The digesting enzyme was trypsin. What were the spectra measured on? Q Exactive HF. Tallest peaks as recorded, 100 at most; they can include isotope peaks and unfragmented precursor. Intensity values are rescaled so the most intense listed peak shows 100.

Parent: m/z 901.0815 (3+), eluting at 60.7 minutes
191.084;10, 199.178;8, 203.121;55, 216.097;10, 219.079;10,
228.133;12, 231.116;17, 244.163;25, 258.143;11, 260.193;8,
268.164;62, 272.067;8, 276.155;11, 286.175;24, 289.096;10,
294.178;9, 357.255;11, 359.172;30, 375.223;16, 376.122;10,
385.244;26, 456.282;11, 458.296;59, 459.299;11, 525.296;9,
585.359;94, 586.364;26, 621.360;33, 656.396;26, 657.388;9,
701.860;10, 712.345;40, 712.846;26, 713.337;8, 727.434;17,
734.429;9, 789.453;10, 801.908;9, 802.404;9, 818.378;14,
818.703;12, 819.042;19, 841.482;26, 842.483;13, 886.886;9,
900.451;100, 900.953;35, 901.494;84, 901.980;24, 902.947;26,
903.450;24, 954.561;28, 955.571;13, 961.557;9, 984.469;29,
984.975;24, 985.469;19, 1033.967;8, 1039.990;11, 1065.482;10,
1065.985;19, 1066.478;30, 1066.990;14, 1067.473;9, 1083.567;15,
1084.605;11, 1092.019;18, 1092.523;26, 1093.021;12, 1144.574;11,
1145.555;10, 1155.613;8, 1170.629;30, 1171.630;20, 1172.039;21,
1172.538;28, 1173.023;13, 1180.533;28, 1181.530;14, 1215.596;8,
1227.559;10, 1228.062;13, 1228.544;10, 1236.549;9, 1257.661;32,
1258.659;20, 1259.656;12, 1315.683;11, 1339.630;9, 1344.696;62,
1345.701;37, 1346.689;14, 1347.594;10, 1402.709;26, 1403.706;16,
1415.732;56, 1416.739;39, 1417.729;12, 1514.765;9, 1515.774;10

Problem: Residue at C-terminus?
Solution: The residue is lysine (K).

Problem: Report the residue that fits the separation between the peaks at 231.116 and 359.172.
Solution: It works out to 128.056, which fits glutamine (Q) (residue mass 128.059).

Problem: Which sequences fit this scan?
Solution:
1. MVQC(+57.02)SQYSDSISC(+57.02)GHNIIYPTLK, 99%

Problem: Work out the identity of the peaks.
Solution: a_2+ = 203.121 | b_2+ = 231.116 | y_2+ = 260.193 | b_3+ = 359.172 | y_4+ = 458.296 | y_4+ M+1 = 459.299 | y_5+ = 621.360 | y_12++ = 701.860 | y_6+ = 734.429 | y_14++ = 801.908 | y_14++ M+1 = 802.404 | y_16++ = 902.947 | y_16++ M+1 = 903.450 | y_8+ = 961.557 | y_17++ = 984.469 | y_17++ M+1 = 984.975 | y_17++ M+2 = 985.469 | y_18-NH3++ = 1039.990 | y_19++ = 1092.019 | y_19++ M+1 = 1092.523 | y_19++ M+2 = 1093.021 | y_20++ = 1172.039 | y_20++ M+1 = 1172.538 | y_21-NH3++ = 1227.559 | y_21-NH3++ M+1 = 1228.062 | y_11+ = 1315.683 | y_12+ = 1402.709 | y_12+ M+1 = 1403.706 | y_13+ = 1515.774

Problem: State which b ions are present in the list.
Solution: b2 and b3.

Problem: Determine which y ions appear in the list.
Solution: y2, y4, y5, y6, y8, y11, y12, y13, y14, y16, y17, y19 and y20.

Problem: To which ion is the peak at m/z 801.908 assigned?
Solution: What appears at m/z 801.908 is y_14++, namely the last 14 residues (SISCGHNIIYPTLK), charge 2+.

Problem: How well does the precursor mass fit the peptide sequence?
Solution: Error in ppm: -4.4 (calculated m/z 901.0855).